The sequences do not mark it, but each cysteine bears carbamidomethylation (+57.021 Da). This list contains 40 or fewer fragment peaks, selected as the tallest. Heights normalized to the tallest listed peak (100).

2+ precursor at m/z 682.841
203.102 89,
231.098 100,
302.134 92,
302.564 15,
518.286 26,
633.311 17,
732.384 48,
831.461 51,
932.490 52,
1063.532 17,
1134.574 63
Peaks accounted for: 203.102 = a2, 231.098 = b2, 302.134 = b3, 518.286 = y5, 633.311 = y6, 732.384 = y7, 831.461 = y8, 932.490 = y9, 1063.532 = y10, 1134.574 = y11
Best candidate: TEAMTVVDVNTGK (0.99)
Mods: none
Explained intensity: 97%
Cleavages seen: 7 of 12
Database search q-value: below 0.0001
Precursor neutral mass: 1363.667 Da

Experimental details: This sample is of Microbacterium sp. origin. Sample conditions: strain: Viu2A. The peptides result from digestion with trypsin. Mass spectrometer used: Q Exactive HF.